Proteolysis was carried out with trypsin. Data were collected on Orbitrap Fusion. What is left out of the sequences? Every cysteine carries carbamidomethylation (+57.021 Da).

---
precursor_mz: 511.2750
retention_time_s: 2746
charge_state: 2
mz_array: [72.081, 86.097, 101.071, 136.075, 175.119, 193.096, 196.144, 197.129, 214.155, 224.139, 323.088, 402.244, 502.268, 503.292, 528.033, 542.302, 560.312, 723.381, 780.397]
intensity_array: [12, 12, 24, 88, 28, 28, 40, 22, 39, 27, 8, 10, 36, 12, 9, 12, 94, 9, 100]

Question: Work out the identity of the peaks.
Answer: y1 = 175.12, y4 = 402.24, y5 = 503.29, y6 = 560.31, y7 = 723.38, y8 = 780.40, y6-18 = 542.30, b2-18 = 224.14, a1 = 101.07, a2 = 214.16, prec-18^2 = 502.27, V immonium = 72.08, L/I immonium = 86.10, Y immonium = 136.08

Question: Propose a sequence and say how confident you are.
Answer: QLGYGTGVAR (secure, 99%)